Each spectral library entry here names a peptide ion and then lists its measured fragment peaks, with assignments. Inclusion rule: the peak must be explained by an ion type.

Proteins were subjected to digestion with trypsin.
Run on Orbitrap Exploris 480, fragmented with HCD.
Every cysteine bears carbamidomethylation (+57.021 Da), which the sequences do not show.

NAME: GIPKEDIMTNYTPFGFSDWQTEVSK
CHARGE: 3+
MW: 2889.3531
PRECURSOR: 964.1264
104.0527=12 M immonium; 120.0810=11 F immonium
129.1023=13 y1-H2O; 130.0861=4 y1-NH3
136.0757=64 Y immonium; 143.1178=42 a2
147.1127=11 y1; 171.1127=15 b2
216.0978=9 int. TN; 226.1553=13 int. PK
234.1446=28 y2; 245.1293=14 int. IM
250.1179=7 int. NY-CO; 265.1174=5 int. YT
278.1124=6 int. NY; 302.1493=15 int. PFG
333.2132=11 y3; 379.1620=8 int. TNY
449.2185=5 int. PFGF; 462.2561=6 y4
470.2218=4 int. PKED; 480.2079=5 int. TNYT
541.2704=5 b10-H2O^2; 563.3056=16 y5
583.3108=16 int. PKEDI; 631.8049=8 b11^2
640.3350=6 b6; 651.2790=7 int. PFGFSD
673.3247=5 b12-H2O^2; 674.3363=4 y6-NH3
682.3368=8 b12^2; 691.3546=10 y6
714.3486=24 int. PKEDIM; 753.4138=14 b7
764.3584=47 y13^2; 814.8876=11 y14^2
815.3916=22 y14^2 M+1; 877.4438=17 y7
884.4468=13 b8; 896.4040=4 y15^2
967.4939=5 b9-H2O; 968.4848=4 b9-NH3
985.4988=13 b9; 992.4703=14 y8
1079.4995=39 y9; 1099.5415=27 b10
1226.5663=21 y10; 1262.6080=11 b11
1283.5880=39 y11; 1345.6252=6 b12-H2O
1346.6268=9 b12-NH3; 1363.6521=26 b12
1430.6451=12 y12; 1509.6940=7 y13-H2O
1527.7111=100 y13; 1628.7555=11 y14
How sure: 0.99

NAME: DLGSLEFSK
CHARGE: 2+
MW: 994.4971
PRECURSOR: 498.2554
102.0548=3 E immonium; 120.0806=30 F immonium
129.1022=7 y1-H2O; 130.0863=2 y1-NH3
143.1177=1 int. LG-CO; 147.1126=6 y1
171.1127=2 int. LG; 201.1229=100 a2
215.1389=1 int. LE-CO; 229.1177=14 b2
234.1448=5 y2; 243.1346=2 int. LE
249.1228=2 int. EF-CO; 258.1442=1 a3
277.1169=1 int. EF; 286.1389=3 b3
355.1612=1 b4-H2O; 381.2129=8 y3
387.1898=3 int. GSLE; 510.2551=4 y4
623.3397=5 y5; 710.3709=6 y6
749.3832=5 y7-H2O; 767.3917=54 y7
How sure: 0.99

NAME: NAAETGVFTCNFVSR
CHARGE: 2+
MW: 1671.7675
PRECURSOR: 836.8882
102.0547=3 E immonium; 120.0804=13 F immonium
158.0922=30 a2; 169.0606=3 b2-NH3
173.0922=3 int. AE-CO; 175.1188=11 y1
186.0869=71 b2; 201.0858=12 int. AE
229.1286=9 a3; 239.1147=3 b3-H2O
240.0970=8 b3-NH3; 257.1235=42 b3
262.1502=16 y2; 272.1245=3 int. AAE
284.1239=3 int. AET-H2O; 302.1336=8 int. AET
358.1701=5 a4; 361.2227=6 y3
386.1659=22 b4; 469.2051=3 b5-H2O
487.2153=7 b5; 508.2895=4 y4
526.2265=7 b6-H2O; 527.2083=6 b6-NH3
544.2315=9 b6; 615.3114=4 a7
622.3333=8 y5; 625.2939=8 b7-H2O
626.2796=5 b7-NH3; 643.2996=10 b7
782.3597=20 y6; 790.3701=2 b8
883.4072=45 y7; 1030.4751=100 y8
1129.5458=20 y9; 1168.5656=2 y10-H2O
1169.5490=2 y10-NH3; 1186.5662=59 y10
1287.6110=61 y11; 1416.6566=34 y12
1487.6953=15 y13
How sure: 0.99

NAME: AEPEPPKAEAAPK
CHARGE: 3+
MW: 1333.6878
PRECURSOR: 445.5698
102.0548=41 E immonium; 129.1020=51 y1-H2O
130.0859=7 y1-NH3; 147.1125=12 y1
173.0917=100 a2; 201.0864=51 b2
226.1542=12 y2-H2O; 244.1643=24 y2
323.2072=5 int. PPK; 375.1980=7 b7^2
378.8764=5 y11^3; 386.2381=7 y4
406.2355=8 y8^2; 454.7618=96 y9^2
510.2785=9 y10-H2O^2; 515.2783=5 y5
567.8082=10 y11^2; 568.3124=17 y6-H2O
586.3146=7 y6; 714.4053=7 y7
811.4664=17 y8; 908.5222=37 y9
How sure: 0.99

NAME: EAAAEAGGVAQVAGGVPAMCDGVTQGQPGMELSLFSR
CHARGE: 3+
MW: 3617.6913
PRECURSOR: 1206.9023
169.0977=3 int. PA; 175.1198=6 y1
186.0876=2 int. QG; 230.1141=5 int. TQ
262.1508=12 y2; 272.1252=5 b3
300.1397=2 int. PAM; 333.0873=2 int. CDG
343.1607=4 b4; 409.2199=13 y3
415.1930=5 int. TQGQ; 432.1539=2 int. CDGV
454.1928=3 b5-H2O; 472.2043=3 b5
522.3060=7 y4; 525.2313=2 b6-H2O
543.2408=3 b6; 568.7916=6 y10^2
575.1933=10 int. PAMCD; 600.2616=2 b7
609.3344=14 y5; 632.2164=5 int. PAMCDG
639.2781=4 b8-H2O; 657.2821=6 b8
722.4221=10 y6; 728.3559=4 a9
738.3497=5 b9-H2O; 756.3500=18 b9
809.3789=3 b10-H2O; 827.3872=9 b10
851.4697=9 y7; 955.4490=10 b11
1036.5043=5 b12-H2O; 1039.5183=6 y9
1054.5148=18 b12; 1125.5391=7 b13
1132.5240=2 y21-NH3^2; 1136.5751=100 y10
1141.0154=10 y21^2; 1182.5797=3 b14
1239.5897=8 b15; 1264.6295=5 y11
1320.6611=4 b16-H2O; 1321.6567=31 y12
1323.6403=8 y26-H2O^2; 1338.6656=23 b16
1449.7133=9 y13; 1533.7460=3 y14-NH3
1550.7594=19 y14; 1706.8641=5 y16
How sure: 0.99

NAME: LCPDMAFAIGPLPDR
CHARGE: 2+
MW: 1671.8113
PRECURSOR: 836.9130
120.0801=1 F immonium; 133.0423=2 C(cam) immonium
158.0923=2 y1-NH3; 175.1186=8 y1
185.0921=2 int. PD-CO; 213.0866=11 int. PD
246.1264=17 a2; 274.1213=40 b2
290.1467=1 y2; 344.1266=10 int. PDM
370.1706=1 y3-NH3; 373.1146=3 int. CPD
387.2008=11 y3; 415.1638=12 int. PDMA
504.1557=2 int. CPDM; 562.2331=6 int. PDMAF
597.3351=14 y5; 617.2432=2 b5
633.2683=12 int. PDMAFA; 654.3557=53 y6
700.3535=9 y13^2; 767.4396=23 y7
780.3739=2 y14^2; 906.3789=5 b8
985.5440=30 y9; 1019.4725=1 b9
1056.5806=18 y10; 1187.6211=12 y11
1302.6471=6 y12; 1399.7035=100 y13
How sure: 0.99